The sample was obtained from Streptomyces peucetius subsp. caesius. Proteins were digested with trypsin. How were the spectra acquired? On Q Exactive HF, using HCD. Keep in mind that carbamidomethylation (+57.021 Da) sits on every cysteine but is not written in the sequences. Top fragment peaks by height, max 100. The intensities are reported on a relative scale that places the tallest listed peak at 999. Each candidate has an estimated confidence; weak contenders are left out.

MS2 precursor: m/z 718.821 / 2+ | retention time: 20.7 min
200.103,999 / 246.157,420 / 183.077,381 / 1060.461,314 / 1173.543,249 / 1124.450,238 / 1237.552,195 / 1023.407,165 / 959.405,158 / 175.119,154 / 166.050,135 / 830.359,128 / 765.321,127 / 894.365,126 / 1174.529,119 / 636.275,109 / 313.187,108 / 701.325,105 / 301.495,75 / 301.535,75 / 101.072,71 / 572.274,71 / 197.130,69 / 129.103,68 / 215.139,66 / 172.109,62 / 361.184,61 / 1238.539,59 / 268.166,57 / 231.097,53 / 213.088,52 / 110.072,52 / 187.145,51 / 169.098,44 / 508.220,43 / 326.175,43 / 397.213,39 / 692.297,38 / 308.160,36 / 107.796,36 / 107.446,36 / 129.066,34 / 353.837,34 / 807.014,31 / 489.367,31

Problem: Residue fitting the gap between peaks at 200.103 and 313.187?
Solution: Observed difference: 113.084. Matching residue: leucine or isoleucine (L/I). Residue mass: 113.084.

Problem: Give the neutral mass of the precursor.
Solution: Multiplying (m/z − 1.00728) by 2 gives a neutral mass of 1435.627 Da.

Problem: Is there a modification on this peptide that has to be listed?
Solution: Yes, oxidation on M9.

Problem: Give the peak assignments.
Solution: 200.103: b2+; 246.157: y2+; 183.077: b2-NH3+; 1060.461: y9-CH4SO+; 1173.543: y10-CH4SO+; 1124.450: y9+; 1023.407: y8+; 959.405: y8-CH4SO+; 175.119: y1+; 765.321: y6+; 894.365: y7+; 636.275: y5+; 313.187: b3+; 701.325: y6-CH4SO+; 101.072: imm. Q; 197.130: int. LT-H2O; 215.139: int. LT; 172.109: a2+; 361.184: y3+; 231.097: int. TE; 213.088: int. TE-H2O; 187.145: int. LT-CO; 508.220: y4+; 397.213: b4-NH3+

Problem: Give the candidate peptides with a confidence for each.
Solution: AQLTEEEQM[+15.9949]DAR
Estimated probability: 99%

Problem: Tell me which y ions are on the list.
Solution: y1, y2, y3, y4, y5, y6, y7, y8 and y9.